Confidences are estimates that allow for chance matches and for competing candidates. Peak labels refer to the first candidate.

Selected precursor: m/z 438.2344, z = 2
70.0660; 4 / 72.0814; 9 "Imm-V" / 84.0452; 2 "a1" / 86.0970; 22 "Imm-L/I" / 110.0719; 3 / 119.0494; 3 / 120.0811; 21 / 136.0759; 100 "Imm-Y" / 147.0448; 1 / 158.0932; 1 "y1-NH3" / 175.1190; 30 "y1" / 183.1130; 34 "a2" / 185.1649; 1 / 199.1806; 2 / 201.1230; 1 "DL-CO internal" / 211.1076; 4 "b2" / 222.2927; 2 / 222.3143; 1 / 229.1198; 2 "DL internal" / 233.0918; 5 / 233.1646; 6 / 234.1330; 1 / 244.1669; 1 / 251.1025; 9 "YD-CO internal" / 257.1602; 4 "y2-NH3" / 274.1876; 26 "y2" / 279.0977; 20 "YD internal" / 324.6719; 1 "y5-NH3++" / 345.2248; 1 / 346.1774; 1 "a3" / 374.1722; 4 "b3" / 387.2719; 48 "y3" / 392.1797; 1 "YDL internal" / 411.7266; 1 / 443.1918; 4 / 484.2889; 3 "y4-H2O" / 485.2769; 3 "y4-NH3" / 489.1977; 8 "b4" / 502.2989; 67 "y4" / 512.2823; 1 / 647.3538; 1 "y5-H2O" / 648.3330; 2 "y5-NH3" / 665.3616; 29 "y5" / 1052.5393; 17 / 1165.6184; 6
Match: [Gln->pyro-Glu]-QVYDLVR, secure
Theoretical neutral mass: 874.4549 Da; Cleavages seen: 5 of 6

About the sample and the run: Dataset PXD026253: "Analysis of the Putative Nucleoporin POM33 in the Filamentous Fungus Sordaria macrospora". Organism(s): Sordaria macrospora. Enzyme used for proteolysis: trypsin. Mass spectrometer used: Q Exactive HF. Note that fragments of known charge are reported as if singly charged.